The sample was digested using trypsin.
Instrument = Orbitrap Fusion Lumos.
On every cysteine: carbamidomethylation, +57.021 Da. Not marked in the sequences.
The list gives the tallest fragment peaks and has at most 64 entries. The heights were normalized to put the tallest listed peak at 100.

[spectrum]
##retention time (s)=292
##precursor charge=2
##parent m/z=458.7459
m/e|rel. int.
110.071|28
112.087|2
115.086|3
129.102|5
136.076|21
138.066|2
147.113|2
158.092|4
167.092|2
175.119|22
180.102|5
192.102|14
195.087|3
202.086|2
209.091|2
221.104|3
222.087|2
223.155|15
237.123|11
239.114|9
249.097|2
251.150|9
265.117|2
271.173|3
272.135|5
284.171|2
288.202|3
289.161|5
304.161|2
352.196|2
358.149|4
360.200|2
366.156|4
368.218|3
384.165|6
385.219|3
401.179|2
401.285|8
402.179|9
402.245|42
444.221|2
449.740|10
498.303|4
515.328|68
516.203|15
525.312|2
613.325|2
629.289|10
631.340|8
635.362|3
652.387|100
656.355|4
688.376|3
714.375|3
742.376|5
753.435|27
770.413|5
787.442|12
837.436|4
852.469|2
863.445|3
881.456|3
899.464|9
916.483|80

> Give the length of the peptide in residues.
It contains 7 residues.

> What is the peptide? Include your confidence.
#1 ERDDILR - confident

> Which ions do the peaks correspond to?
imm(R-NH3) = 112.087, y1-NH3 = 158.092, y1 = 175.119, y2-NH3 = 271.173, y2 = 288.202, y6-H2O 2+ = 385.219, b3 = 401.179, y3 = 401.285, prec-H2O 2+ = 449.740, y4-H2O = 498.303, b4 = 516.203, y5-H2O = 613.325, b5 = 629.289, y5 = 631.340, a6 = 714.375, b6 = 742.376, y6-NH3 = 770.413, y6 = 787.442, prec = 916.483
Likely also present: YTHILNR, 2+, precursor 458.75. Ions: b2 = 265.117, y2 = 289.161, b3 = 402.179, y3 = 402.245, y4 = 515.328, y5 = 652.387, y6 = 753.435